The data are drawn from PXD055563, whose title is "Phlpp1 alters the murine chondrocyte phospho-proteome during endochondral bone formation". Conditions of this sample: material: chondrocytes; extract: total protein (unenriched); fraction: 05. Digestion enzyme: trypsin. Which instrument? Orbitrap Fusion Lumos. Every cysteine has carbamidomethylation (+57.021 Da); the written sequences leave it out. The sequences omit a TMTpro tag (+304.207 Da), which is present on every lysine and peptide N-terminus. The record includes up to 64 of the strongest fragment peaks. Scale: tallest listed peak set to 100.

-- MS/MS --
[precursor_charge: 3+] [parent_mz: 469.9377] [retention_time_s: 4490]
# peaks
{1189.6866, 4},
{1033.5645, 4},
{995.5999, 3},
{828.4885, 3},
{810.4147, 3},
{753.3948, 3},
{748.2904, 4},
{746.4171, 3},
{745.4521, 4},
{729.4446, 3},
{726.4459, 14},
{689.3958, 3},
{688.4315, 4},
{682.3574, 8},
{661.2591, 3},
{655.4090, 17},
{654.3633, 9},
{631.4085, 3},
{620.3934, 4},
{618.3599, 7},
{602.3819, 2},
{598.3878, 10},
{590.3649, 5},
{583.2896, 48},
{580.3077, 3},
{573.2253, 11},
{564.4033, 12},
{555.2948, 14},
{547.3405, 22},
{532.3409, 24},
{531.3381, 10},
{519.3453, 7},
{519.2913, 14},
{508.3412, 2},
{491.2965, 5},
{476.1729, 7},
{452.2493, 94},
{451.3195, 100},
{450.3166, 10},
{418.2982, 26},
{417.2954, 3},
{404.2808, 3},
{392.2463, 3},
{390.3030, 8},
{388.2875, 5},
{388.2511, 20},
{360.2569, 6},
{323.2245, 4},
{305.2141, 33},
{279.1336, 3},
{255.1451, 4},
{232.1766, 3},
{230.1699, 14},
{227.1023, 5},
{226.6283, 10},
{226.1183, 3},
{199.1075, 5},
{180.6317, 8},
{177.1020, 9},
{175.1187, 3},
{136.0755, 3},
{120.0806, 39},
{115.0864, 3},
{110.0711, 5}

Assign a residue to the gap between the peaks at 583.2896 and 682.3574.
The difference is 99.0678, which corresponds to valine (V), residue mass 99.0684.

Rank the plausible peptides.
M[Oxidation]MVAGFK
P(correct): 99%

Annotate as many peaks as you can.
m/z 451.3195: y1
m/z 452.2493: b1
m/z 583.2896: b2
m/z 120.0806: imm(F)
m/z 305.2141: whole tag
m/z 655.4090: y3
m/z 519.2913: b2-CH4SO
m/z 555.2948: a2
m/z 726.4459: y4
m/z 598.3878: y2
m/z 654.3633: a3
m/z 682.3574: b3
m/z 618.3599: b3-CH4SO
m/z 746.4171: b5-CH4SO
m/z 810.4147: b5
m/z 753.3948: b4
m/z 689.3958: b4-CH4SO

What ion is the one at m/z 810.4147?
The m/z 810.4147 peak is b5, meaning the first 5 residues (MMVAG), charge 1+.

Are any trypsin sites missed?
Missed sites: 0.